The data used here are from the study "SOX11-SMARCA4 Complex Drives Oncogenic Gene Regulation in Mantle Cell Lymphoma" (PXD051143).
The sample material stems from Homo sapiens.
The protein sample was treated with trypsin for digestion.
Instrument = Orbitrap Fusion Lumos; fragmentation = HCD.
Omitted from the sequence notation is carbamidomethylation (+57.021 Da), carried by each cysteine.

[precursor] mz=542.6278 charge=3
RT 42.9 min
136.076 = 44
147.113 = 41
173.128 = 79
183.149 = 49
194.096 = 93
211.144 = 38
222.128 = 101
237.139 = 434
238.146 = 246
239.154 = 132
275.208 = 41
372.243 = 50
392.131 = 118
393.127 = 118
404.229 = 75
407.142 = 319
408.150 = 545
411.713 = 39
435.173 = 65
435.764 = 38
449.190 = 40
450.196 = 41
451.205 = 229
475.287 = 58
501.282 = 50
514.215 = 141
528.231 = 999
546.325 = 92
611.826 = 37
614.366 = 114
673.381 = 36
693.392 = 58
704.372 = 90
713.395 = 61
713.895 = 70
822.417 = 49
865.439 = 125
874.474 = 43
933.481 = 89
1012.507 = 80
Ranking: {"KFQPLFGDFAAEKK": "99%"}
Modified residues: none; Molecular formula: C78H116N18O20; Monoisotopic mass: 1624.8613 Da; Share of listed intensity explained: 21%; Bond coverage: 9 of 13; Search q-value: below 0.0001; Source protein: Ribosome biogenesis regulatory protein homolog (RRS1, Q15050); Location: 253-266; Neutral mass: 1624.862 Da; Residues whose order the peaks leave open: K1-Q3, G7-D8, A11-E12
Ion assignments: {"147.11": "y1 +K", "275.21": "y2 +K", "475.29": "y4 +AE", "238.15": "y4++", "546.33": "y5 +A", "693.39": "y6 +F", "865.44": "y8 +GD", "1012.51": "y9 +F", "404.23": "b3 +KFQ", "501.28": "b4 +P", "614.37": "b5 +L", "933.48": "b8 +FGD"}